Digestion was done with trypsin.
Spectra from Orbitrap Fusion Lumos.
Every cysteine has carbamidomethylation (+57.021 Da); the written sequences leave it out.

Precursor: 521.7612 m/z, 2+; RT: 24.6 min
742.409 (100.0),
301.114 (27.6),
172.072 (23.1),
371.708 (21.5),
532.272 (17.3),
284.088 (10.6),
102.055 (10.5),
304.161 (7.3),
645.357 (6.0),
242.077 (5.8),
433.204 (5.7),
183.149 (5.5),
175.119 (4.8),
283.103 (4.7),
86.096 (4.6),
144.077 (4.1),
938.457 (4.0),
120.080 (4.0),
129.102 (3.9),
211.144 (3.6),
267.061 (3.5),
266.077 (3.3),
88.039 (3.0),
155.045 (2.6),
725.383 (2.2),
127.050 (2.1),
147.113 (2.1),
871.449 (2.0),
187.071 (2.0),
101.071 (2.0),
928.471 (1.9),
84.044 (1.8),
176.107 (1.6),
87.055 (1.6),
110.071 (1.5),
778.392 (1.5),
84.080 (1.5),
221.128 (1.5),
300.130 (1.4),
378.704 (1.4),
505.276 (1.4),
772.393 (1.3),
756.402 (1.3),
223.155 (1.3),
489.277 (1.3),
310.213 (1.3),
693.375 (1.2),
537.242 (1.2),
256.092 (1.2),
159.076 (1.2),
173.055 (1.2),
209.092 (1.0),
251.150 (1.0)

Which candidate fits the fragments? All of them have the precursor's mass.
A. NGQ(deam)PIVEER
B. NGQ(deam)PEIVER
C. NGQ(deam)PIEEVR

Answer: A

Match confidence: 0.95
Assignments: 175.119 is y1, 304.161 is y2, 433.204 is y3, 532.272 is y4, 645.357 is y5, 742.409 is y6, 371.708 is y6(2+), 871.449 is y7, 928.471 is y8, 172.072 is b2, 301.114 is b3, 725.383 is y6-NH3, 155.045 is b2-NH3, 283.103 is b3-H2O, 284.088 is b3-NH3, 87.055 is a1, 144.077 is a2, 159.076 is GQ(deam)-CO internal, 183.149 is PI-CO internal, 187.071 is GQ(deam) internal, 211.144 is PI internal, 310.213 is PIV internal, 84.044 is imm E-H2O, 86.096 is imm L/I, 102.055 is imm E